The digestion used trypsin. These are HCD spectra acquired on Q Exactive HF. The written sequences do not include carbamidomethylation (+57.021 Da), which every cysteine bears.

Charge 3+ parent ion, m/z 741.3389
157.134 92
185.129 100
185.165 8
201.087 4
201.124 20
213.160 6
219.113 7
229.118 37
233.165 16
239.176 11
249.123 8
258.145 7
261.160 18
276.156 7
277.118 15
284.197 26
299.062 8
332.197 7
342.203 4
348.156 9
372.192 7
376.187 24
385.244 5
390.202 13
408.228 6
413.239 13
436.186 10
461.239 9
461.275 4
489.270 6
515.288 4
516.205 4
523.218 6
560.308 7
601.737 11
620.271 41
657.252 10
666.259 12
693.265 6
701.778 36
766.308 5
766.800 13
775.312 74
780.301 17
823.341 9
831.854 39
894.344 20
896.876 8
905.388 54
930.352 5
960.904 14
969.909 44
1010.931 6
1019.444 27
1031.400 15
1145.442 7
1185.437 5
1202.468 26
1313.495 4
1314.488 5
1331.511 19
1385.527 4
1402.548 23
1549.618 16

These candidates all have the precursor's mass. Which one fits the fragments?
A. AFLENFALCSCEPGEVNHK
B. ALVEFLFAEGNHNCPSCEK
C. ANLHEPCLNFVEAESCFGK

Answer: B, ALVEFLFAEGNHNCPSCEK. Matched b and y ion counts: 3 for A, 25 for B and 0 for C.

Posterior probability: 0.99
Peak labels: 157.134 [a2], 185.129 [b2], 185.165 [internal-LV-CO], 201.087 [internal-AE], 201.124 [internal-VE-CO], 213.160 [internal-LV], 219.113 [internal-FA], 229.118 [internal-VE], 233.165 [internal-FL-CO], 249.123 [internal-EF-CO], 258.145 [y2-H2O], 261.160 [internal-FL], 276.156 [y2], 277.118 [internal-EF], 284.197 [b3], 332.197 [internal-LFA], 342.203 [internal-LVE], 348.156 [internal-FAE], 372.192 [internal-EFL-H2O], 376.187 [internal-VEF], 385.244 [a4], 390.202 [internal-EFL], 408.228 [internal-FLF], 413.239 [b4], 436.186 [y3], 461.239 [internal-LFAE], 489.270 [internal-LVEF], 516.205 [y8^2], 523.218 [y4], 560.308 [b5], 601.737 [y10^2], 620.271 [y5], 657.252 [y11-H2O^2], 666.259 [y11^2], 693.265 [y12-NH3^2], 701.778 [y12^2], 766.308 [y13-H2O^2], 766.800 [y13-NH3^2], 775.312 [y13^2], 780.301 [y6], 823.341 [y14-NH3^2], 831.854 [y14^2], 894.344 [y7], 896.876 [y15-NH3^2], 905.388 [y15^2], 960.904 [y16-H2O^2], 969.909 [y16^2], 1010.931 [y17-NH3^2], 1019.444 [y17^2], 1031.400 [y8], 1145.442 [y9], 1185.437 [y10-NH3], 1202.468 [y10], 1313.495 [y11-H2O], 1314.488 [y11-NH3], 1331.511 [y11], 1385.527 [y12-NH3], 1402.548 [y12], 1549.618 [y13]